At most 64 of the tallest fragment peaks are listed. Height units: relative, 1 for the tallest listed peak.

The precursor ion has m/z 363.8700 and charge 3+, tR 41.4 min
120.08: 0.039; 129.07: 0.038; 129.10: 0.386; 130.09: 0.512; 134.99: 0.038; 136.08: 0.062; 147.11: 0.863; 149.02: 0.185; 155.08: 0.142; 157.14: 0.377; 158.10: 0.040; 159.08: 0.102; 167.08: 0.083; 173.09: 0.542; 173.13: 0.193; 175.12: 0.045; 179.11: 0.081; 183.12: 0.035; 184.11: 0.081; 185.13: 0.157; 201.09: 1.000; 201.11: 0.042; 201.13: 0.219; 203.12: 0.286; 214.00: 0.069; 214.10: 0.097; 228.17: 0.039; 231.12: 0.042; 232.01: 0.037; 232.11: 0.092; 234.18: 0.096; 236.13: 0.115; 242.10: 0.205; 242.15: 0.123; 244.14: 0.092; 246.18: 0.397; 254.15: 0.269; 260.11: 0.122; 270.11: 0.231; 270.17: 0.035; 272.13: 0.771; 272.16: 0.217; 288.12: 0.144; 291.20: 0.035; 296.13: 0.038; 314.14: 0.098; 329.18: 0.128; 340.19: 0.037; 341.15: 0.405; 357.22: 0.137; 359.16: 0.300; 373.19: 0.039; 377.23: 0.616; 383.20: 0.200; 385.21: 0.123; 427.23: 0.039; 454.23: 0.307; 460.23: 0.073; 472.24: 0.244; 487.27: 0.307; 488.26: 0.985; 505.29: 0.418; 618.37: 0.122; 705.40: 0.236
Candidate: AEAISLQMVK
Certainty: 0.99
Modifications: none | Error: -1.7 ppm | Source protein: TBC1 domain family member 15 (TBC1D15, Q8TC07) | Organism: Homo sapiens | Measured neutral mass: 1088.588 Da
Annotated peaks:
129.10	y1-H2O
130.09	y1-NH3
147.11	y1
157.14	AI-CO internal
173.09	a2
173.13	IS-CO internal
183.12	IS-H2O internal
185.13	AI internal
201.09	b2
201.13	IS internal
203.12	MV-CO internal
228.17	y2-H2O
231.12	MV internal
232.11	QM-CO internal
242.15	LQ internal
246.18	y2
254.15	AIS-H2O internal
260.11	QM internal
272.13	b3
272.16	AIS internal
329.18	SLQ internal
357.22	a4
373.19	LQM internal
377.23	y3
385.21	b4
454.23	b5-H2O
460.23	SLQM internal
472.24	b5
487.27	y4-H2O
488.26	y4-NH3
505.29	y4
618.37	y5
705.40	y6

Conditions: The specimen is from Homo sapiens. Digest: trypsin. Fragmentation: HCD.